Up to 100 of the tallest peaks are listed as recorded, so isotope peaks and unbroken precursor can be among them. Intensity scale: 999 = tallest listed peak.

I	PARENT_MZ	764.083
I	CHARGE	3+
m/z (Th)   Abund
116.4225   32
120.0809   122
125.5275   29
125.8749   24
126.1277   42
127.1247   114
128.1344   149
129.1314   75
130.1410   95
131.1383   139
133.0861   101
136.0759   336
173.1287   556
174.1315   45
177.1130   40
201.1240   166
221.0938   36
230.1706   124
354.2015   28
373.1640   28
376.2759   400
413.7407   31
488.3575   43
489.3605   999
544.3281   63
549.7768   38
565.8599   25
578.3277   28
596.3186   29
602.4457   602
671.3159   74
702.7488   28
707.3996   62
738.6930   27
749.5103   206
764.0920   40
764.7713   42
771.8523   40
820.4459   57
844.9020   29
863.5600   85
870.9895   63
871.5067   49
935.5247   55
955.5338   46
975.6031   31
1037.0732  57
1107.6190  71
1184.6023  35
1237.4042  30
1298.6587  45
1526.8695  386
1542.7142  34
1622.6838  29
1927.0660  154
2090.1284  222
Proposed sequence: SIYGEK[TMT6plex]FEDENFILK[TMT6plex]
Certainty: high
Modifications: a TMT 6/10/11-plex tag on K6 and a TMT 6/10/11-plex tag on K15
Share of listed intensity explained: 78%
Backbone bonds with an ion: 11 of 14
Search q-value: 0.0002
Source protein: Peptidyl-prolyl cis-trans isomerase A (Ppia, P17742)
Residues: 77-91
Protein's organism: Mus musculus
Order taken from the database: S1-I2, K6-E8
Annotated peaks: 120.08: imm F, 126.13: reporter ion, 127.12: reporter ion, 128.13: reporter ion, 129.13: reporter ion, 130.14: reporter ion, 131.14: reporter ion, 136.08: imm Y, 173.13: a(2), 174.13: a(2) M+1, 201.12: b(2), 221.09: int(YG), 230.17: cleaved tag, 376.28: y(1), 489.36: y(2), 544.33: int(GEK[TMT6plex]), 602.45: y(3), 707.40: int(YGEK[TMT6plex]), 749.51: y(4), 844.90: b(12)(2+), 863.56: y(5), 870.99: y(10)(2+), 935.52: y(11)(2+), 955.53: y(12)-17(2+), 1107.62: y(7), 1298.66: b(9), 1927.07: y(12), 2090.13: y(13)

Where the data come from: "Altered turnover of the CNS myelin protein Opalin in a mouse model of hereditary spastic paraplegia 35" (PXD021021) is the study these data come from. The sample was prepared from Mus musculus. The enzyme used for digestion was trypsin. Instrument of acquisition: LTQ Orbitrap Velos. Peaks come from MaxQuant's processed lists, in which most multiply charged fragments are given as 1+.